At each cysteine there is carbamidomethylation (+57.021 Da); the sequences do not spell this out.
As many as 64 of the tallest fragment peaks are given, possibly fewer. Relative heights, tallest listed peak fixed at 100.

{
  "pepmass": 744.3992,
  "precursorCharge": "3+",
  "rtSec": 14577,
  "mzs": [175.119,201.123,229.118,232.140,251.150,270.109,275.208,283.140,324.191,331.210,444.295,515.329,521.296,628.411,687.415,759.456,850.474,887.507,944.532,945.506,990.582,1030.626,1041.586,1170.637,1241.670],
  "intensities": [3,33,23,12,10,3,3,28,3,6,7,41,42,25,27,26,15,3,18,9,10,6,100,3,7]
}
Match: EVLSDISFVAEPGQMIALVGR [99%]
Mods: none | Calculated mass: 2230.1668 Da | Explained intensity: 84% | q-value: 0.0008 | Source protein: ATP-dependent lipid A-core flippase (msbA, Q88D92) | Neutral mass: 2230.176 Da | Residues the ladder does not order: E1-V2, S4-V9
Ions assigned: 1041.586 y(10), 521.296 y(10)(2+), 515.329 y(5), 201.123 a(2), 283.140 int. PGQ, 759.456 y(7), 628.411 y(6), 229.118 b(2), 944.532 y(9), 232.140 y(2), 945.506 y(18)(2+), 1241.670 y(12), 444.295 y(4), 331.210 y(3), 887.507 y(8), 175.119 y(1), 324.191 b(3)-H2O, 1170.637 y(11)

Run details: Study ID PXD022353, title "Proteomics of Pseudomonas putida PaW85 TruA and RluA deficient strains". The sample material stems from Pseudomonas putida KT2440. Sample conditions: strain: PaW85 (KT2440 isogenic); material: whole cells; genotype: wild type; medium: M9 glucose + casamino acids; time: mid-log phase. Cleavage enzyme: trypsin. Instrument used: LTQ Orbitrap XL.